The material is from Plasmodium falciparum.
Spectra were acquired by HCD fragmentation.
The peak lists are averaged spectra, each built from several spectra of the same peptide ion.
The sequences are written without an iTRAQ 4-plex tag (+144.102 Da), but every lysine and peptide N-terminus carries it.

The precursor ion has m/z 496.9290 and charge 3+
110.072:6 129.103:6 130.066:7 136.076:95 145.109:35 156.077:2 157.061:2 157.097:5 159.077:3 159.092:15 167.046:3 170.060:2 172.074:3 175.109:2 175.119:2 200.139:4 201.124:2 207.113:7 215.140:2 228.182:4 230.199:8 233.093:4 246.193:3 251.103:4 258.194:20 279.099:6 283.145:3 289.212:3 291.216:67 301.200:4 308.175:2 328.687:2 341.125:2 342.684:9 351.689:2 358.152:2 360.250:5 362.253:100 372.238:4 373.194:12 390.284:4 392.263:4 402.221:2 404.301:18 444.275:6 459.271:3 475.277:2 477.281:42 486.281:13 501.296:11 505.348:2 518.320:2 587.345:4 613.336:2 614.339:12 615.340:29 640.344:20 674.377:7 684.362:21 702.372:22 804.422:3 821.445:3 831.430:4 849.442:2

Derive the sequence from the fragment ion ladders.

The precursor at m/z 496.9290, charge 3+, has a neutral mass of 1487.765 Da.

Stepping through the y ions from the C-terminus, beginning from water plus a proton (19.018):
y1 291.216: +272.198 = K(+144.10)
y2 362.253: +71.037 = A
y3 477.281: +115.028 = D
y4 640.344: +163.063 = Y
MH+ - last y ion: 848.43 = an unassigned stretch

b ions in order from the N-terminus, measured from a proton (1.007):
b1 258.194: +257.187 = L/I with the terminal +144.10
b2 444.275: +186.081 = W
b3 501.296: +57.021 = G
b4 615.340: +114.044 = N
b5 702.372: +87.032 = S
b6 849.442: +147.070 = F

matched_peptide = LWGNSFYDAK; calculated_mass = 1487.765 Da. Note that the steps do not separate L from I.

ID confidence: 99%
Peak annotations: 136.08 Imm-Y; 145.11 whole tag; 159.09 Imm-W; 172.07 internal GN; 230.20 a1; 251.10 internal YD-28; 258.19 b1; 279.10 internal YD; 291.22 y1; 358.15 internal WGN; 362.25 y2; 444.28 b2; 459.27 y3-18; 477.28 y3; 501.30 b3; 587.35 a4; 615.34 b4; 640.34 y4; 674.38 a5; 684.36 b5-18; 702.37 b5; 821.45 a6; 831.43 b6-18; 849.44 b6